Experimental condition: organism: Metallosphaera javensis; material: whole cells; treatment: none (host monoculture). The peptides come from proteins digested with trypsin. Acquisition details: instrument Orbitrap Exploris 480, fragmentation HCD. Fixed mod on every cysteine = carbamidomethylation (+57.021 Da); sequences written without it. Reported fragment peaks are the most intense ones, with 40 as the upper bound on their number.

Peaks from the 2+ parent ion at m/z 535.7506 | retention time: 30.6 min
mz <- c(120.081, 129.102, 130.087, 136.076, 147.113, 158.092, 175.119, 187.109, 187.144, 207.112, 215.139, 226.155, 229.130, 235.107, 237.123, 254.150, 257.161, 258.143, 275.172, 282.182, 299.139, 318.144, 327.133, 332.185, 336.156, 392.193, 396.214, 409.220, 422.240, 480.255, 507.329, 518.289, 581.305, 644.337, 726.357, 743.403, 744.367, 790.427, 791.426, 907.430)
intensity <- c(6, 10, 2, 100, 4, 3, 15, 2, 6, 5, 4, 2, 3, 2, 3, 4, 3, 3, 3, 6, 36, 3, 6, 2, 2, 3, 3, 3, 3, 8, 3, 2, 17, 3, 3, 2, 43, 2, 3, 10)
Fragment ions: 175.119 y1 +R, 409.220 y3 +YA, 480.255 y4 +A, 581.305 y5 +T, 744.367 y6 +Y, 907.430 y7 +Y, 327.133 b2 +YY, 158.092 y1-NH3, 229.130 y2-NH3, 392.193 y3-NH3, 726.357 y6-H2O, 299.139 a2, 207.112 internal-AY-CO, 235.107 internal-AY, 318.144 internal-YTA-H2O, 336.156 internal-YTA, 136.076 imm Y
Candidates:
#1 YYYTAYAR (confidence 99%)
Molecular formula: C52H67N11O14; Calculated monoisotopic mass: 1069.4869 Da; Error: -0.2 ppm; Neutral mass: 1069.487 Da; Residues whose order the peaks leave open: Y6-A7